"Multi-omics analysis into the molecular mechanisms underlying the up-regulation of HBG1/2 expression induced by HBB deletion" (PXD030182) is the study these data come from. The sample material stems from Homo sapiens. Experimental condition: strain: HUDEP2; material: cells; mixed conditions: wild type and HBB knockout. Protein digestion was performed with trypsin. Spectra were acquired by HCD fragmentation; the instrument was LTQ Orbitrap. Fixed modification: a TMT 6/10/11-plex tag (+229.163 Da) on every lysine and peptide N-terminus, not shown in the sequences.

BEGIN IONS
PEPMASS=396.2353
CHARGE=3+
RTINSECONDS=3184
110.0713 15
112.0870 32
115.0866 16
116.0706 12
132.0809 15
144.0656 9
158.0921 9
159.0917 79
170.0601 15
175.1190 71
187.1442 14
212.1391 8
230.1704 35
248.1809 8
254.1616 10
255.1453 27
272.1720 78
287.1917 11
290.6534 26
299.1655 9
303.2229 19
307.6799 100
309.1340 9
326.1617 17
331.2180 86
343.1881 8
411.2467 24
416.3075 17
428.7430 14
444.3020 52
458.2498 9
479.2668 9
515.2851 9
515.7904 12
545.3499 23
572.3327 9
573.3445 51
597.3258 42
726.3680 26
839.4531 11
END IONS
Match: TLEWRPR
Reliability: 0.99
Mods: only the fixed ones | Chemical formula: C51[13C]4H88N15[15N]O13 | Calculated mass: 1185.6821 Da | Intensity explained: 79% | Bond coverage: 5 of 6 | Stretches of unproven order: W4-R5
Ion assignments: 112.0870 imm R-NH3 | 158.0921 y1-NH3 | 159.0917 imm W | 175.1190 y1 | 230.1704 tag ion | 254.1616 y2-H2O | 255.1453 y2-NH3 | 272.1720 y2 | 299.1655 y4-NH3++ | 303.2229 a1 | 307.6799 y4++ | 331.2180 b1 | 343.1881 int. WR | 411.2467 y3-NH3 | 416.3075 a2 | 428.7430 y6++ | 444.3020 b2 | 545.3499 a3 | 573.3445 b3 | 597.3258 y4-NH3 | 726.3680 y5-NH3 | 839.4531 y6-NH3